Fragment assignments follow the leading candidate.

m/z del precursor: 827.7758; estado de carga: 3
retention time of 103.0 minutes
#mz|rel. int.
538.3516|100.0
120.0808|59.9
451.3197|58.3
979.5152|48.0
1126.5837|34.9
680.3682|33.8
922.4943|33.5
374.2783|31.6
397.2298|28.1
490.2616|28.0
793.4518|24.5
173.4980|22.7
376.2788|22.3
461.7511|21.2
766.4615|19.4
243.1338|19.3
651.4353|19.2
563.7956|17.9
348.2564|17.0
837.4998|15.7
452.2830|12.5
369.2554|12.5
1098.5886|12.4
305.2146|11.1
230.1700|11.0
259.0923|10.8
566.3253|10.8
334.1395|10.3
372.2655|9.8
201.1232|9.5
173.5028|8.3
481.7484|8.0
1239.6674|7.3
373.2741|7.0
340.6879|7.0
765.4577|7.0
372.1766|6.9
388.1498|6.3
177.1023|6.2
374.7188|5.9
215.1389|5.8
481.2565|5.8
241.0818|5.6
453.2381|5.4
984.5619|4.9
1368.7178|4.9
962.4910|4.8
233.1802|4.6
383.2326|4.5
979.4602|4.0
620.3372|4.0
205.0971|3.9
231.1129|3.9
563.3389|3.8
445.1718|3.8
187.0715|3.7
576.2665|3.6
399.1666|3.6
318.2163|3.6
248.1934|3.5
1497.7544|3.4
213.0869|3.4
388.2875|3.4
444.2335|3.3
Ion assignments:
451.3197 y1+
538.3516 y2+
651.4353 y3+
766.4615 y4+
837.4998 y5+
984.5619 y6+
452.2830 b1+
566.3253 b2+
680.3682 b3+
793.4518 b4+
922.4943 b5+
979.5152 b6+
1126.5837 b7+
1239.6674 b8+
1368.7178 b9+
1497.7544 b10+
962.4910 b6-NH3+
765.4577 a4+
1098.5886 a7+
177.1023 internal GF-CO
187.0715 internal EG
201.1232 internal IS
205.0971 internal GF
215.1389 internal LE-CO
241.0818 internal EE-H2O
243.1338 internal LE
259.0923 internal EE
334.1395 internal EGF
372.1766 internal LEE
120.0808 Imm-F
305.2146 tag ion
Ranked matches: {"[+304.2071]-FNNLEGFLEEFADISK[+304.2071]": "99%"}
PTMs: a TMTpro tag on the N-terminus and a TMTpro tag on K16 | Mass error: -1.2 ppm | Backbone bonds with an ion: 15 of 15 | Observed mass: 2480.306 Da | Order not shown by the fragments: none

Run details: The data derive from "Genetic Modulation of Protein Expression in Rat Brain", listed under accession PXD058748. This sample is of Rattus norvegicus origin. Experimental condition: material: whole brain. Digestion enzyme: trypsin. Spectra were acquired by HCD fragmentation; the instrument was Orbitrap Fusion.